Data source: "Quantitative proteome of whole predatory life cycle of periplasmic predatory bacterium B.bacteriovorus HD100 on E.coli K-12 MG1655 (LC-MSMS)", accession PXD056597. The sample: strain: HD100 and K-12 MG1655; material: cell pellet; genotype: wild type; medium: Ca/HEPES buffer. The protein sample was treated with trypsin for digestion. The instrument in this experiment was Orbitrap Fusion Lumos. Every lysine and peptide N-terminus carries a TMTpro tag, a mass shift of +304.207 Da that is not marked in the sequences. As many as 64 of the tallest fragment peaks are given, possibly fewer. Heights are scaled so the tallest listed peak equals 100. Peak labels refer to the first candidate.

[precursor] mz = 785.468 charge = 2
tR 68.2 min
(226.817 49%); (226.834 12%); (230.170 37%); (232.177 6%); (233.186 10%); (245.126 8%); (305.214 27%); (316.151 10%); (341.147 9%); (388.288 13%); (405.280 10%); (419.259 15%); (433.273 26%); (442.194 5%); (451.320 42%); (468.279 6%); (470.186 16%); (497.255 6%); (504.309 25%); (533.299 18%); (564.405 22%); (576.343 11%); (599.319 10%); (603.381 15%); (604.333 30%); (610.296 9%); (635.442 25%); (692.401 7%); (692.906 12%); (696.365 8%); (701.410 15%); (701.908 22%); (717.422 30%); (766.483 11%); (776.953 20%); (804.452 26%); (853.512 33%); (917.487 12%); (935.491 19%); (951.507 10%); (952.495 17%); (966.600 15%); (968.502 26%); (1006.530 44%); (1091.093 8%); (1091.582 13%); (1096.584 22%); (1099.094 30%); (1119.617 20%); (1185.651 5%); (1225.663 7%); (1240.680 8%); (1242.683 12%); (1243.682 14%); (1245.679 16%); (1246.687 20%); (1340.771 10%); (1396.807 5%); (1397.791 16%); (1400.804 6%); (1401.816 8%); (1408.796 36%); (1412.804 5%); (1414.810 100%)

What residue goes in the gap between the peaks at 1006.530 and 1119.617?
That is a gap of 113.087, so it matches leucine or isoleucine (L/I) (residue mass 113.084).

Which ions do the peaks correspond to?
451.320 [y1 +K]; 564.405 [y2 +L]; 635.442 [y3 +A]; 766.483 [y4 +M]; 853.512 [y5 +S]; 966.600 [y6 +L]; 576.343 [y8^2 +NA]; 419.259 [b1 +N]; 533.299 [b2 +N]; 604.333 [b3 +A]; 717.422 [b4 +L]; 804.452 [b5 +S]; 935.491 [b6 +M]; 1006.530 [b7 +A]; 1119.617 [b8 +L]; 917.487 [b6-H2O]; 776.953 [precursor-NH3^2]; 305.214 [tag ion]

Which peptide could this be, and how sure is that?
NNALSMALK (confident, 99%)